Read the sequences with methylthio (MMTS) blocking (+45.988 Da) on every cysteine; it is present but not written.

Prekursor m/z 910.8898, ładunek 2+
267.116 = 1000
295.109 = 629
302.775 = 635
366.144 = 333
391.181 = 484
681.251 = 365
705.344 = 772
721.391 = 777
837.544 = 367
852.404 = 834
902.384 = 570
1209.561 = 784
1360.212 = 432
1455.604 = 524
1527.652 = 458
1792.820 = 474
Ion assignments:
391.181 y3
705.344 y6
852.404 y7
1209.561 y10
1455.604 y12
295.109 b2
366.144 b3
267.116 a2
902.384 p-NH3^2+
Rank 1: YMADMDELFSQVDEK
Est. probability: 90%
Mods: none
Precursor mass error: +0.3 ppm
Matched intensity: 63%
Measured neutral mass: 1819.765 Da

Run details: Species sampled: Homo sapiens. Conditions of this sample: strain: HEK293T; material: whole-cell lysate; extract: none (whole-cell digest); pool: Control-PEROXO and HA-PEROXO cells combined, high pH fractionated. The digest was prepared with trypsin. The experiment used Q Exactive HF-X as its mass spectrometer.